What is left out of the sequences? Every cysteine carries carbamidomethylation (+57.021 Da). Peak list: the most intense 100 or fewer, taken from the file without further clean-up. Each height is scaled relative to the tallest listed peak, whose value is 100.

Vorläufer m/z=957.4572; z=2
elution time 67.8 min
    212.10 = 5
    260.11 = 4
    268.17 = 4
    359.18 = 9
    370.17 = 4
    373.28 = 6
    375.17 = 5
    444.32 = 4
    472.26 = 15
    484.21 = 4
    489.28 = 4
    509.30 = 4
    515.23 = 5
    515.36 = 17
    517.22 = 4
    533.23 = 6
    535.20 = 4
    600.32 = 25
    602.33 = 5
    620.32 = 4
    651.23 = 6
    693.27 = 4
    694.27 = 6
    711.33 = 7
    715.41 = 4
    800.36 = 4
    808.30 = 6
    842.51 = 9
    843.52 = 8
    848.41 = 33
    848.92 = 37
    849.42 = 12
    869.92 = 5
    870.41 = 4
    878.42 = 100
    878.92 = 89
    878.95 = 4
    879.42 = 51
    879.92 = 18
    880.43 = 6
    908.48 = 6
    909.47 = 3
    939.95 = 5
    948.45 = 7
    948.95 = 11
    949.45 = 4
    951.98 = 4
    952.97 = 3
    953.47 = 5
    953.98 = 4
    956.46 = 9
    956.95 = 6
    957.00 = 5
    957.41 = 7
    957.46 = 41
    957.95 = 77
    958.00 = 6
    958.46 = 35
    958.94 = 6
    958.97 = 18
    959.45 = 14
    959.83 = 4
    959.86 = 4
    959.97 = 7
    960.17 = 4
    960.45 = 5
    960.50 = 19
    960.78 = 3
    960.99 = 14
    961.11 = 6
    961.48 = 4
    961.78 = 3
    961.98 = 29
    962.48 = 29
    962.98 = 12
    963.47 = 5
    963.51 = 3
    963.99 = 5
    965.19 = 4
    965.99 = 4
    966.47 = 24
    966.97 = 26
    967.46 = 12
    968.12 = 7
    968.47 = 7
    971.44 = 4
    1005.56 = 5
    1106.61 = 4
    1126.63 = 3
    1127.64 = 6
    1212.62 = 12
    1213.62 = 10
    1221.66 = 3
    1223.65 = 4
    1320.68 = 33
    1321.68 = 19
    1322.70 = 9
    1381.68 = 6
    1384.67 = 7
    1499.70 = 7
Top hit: SAPNYCDTYNNVAAILK 99%
Mods: only the fixed ones
Calculated monoisotopic mass: 1912.8989 Da
Error: +0.5 ppm
Neutral mass: 1912.900 Da
Peptide ends: one end was not made by the enzyme
Peak annotations:
370.17,b4
373.28,y3
375.17,int(PNY)
444.32,y4
515.23,b5-H2O
515.36,y5
533.23,b5
535.20,int(PNYC)
602.33,y11-H2O²⁺
693.27,b6
808.30,b7
842.51,y8
843.52,y8 iso1
869.92,y15-NH3²⁺
878.42,y15²⁺
878.92,y15²⁺ iso1
879.42,y15²⁺ iso2
879.92,y15²⁺ iso3
948.45,parent-H2O²⁺
948.95,parent-NH3²⁺
949.45,parent-NH3²⁺ iso1
957.46,parent²⁺
957.95,parent²⁺ iso1
958.46,parent²⁺ iso2
1005.56,y9
1106.61,y10
1221.66,y11
1381.68,y12

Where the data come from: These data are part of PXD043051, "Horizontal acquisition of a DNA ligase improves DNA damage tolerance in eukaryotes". Origin (species): Adineta vaga. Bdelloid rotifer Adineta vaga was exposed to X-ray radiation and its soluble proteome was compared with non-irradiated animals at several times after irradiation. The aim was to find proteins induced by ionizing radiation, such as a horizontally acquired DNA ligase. Sample conditions: material: whole animal soluble protein extract. Digestion protease: trypsin. The spectra were recorded on timsTOF Pro.